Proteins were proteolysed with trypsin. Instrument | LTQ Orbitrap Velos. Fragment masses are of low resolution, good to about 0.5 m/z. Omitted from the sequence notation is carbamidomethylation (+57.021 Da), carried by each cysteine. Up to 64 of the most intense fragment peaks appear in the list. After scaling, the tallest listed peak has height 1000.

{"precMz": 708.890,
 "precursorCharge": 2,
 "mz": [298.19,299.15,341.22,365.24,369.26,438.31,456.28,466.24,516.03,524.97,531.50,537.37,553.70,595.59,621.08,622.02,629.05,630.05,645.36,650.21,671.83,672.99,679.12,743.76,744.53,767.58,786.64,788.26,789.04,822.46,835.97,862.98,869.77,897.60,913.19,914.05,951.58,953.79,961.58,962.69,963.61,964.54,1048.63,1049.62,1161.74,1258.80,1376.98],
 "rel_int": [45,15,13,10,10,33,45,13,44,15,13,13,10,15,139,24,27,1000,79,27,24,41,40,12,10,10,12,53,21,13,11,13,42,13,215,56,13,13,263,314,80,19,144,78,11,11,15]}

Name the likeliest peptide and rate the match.
- ASPLSPVDLATFAK (0.99)

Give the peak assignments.
* 630.05 = y12++
* 961.58 = y9
* 1048.63 = y10
* 621.08 = y12-H2O++
* 1049.62 = y10 isotope
* 456.28 = b5
* 516.03 = y10-H2O++
* 438.31 = b5-H2O
* 650.21 = y6

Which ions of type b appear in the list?
b5.